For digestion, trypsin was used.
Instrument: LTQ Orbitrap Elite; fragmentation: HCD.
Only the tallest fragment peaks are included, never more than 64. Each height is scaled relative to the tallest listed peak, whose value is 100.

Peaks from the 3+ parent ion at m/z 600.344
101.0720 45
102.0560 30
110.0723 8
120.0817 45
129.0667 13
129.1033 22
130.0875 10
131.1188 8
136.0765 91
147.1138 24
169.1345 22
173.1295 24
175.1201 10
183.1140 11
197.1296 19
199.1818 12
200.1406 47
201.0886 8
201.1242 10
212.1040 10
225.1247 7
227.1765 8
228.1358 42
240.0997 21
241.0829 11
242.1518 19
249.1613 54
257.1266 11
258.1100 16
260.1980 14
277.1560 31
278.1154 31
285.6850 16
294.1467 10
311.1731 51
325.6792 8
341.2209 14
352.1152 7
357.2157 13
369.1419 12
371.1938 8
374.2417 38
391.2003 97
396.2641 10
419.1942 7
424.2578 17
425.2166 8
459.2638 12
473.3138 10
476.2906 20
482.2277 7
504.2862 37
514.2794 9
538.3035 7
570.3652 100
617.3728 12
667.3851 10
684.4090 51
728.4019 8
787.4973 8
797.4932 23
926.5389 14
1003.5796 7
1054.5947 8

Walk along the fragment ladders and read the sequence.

Precursor (3+) at m/z 600.344: neutral mass 1798.010 Da.

y-ion series, C-terminus onward, starting at 19.018 (water plus a proton):
y1 147.1138: +128.0960 = K
y2 260.1980: +113.0842 = L/I
y3 374.2417: +114.0437 = N
y4 473.3138: +99.0721 = V
y5 570.3652: +97.0514 = P
y6 684.4090: +114.0438 = N
y7 797.4932: +113.0842 = L/I
y8 926.5389: +129.0457 = E
y9 1054.5947: +128.0558 = Q
Subtract the last y ion from the whole peptide (MH+): 744.42 = residues left unassigned

b series, reading in from the N-terminus, initial value a proton (1.007):
b2 277.1560: +276.1487 = possibly L/I + Y (order not shown)
b3 391.2003: +114.0443 = N
b4 504.2862: +113.0859 = L/I
b5 617.3728: +113.0866 = L/I

b 617.3728 plus y 1054.5947 differs from the neutral mass plus two protons by 128.06 = Q

Together the steps give {276.1487}NLLQQELNPVNLK, with each open stretch written as its mass. L is written for L/I.

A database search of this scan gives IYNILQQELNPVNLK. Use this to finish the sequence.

Gap 276.1487 -> IY (276.147)
The peptide's calculated mass is 1797.999 Da.

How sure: 99%
Annotation:
- y5, 570.3652
- b3, 391.2003
- immonium Y, 136.0765
- a2, 249.1613
- NPV internal, 311.1731
- y6, 684.4090
- NI-CO internal, 200.1406
- immonium Q, 101.0720
- NI internal, 228.1358
- y3, 374.2417
- b4, 504.2862
- YN internal, 278.1154
- b2, 277.1560
- immonium E, 102.0560
- y1, 147.1138
- y7, 797.4932
- PV-CO internal, 169.1345
- y1-H2O, 129.1033
- QE-H2O internal, 240.0997
- a4, 476.2906
- PV internal, 197.1296
- LQ internal, 242.1518
- LNPV internal, 424.2578
- y5++, 285.6850
- QE internal, 258.1100
- NIL internal, 341.2209
- y8, 926.5389
- y2, 260.1980
- y3-NH3, 357.2157
- b5, 617.3728
- IL-CO internal, 199.1818
- QQ internal, 257.1266
- NP internal, 212.1040
- y4, 473.3138
- y1-NH3, 130.0875
- y6-NH3, 667.3851
- b6-NH3, 728.4019
- IL internal, 227.1765
- NPVN internal, 425.2166
- QEL internal, 371.1938
- y9, 1054.5947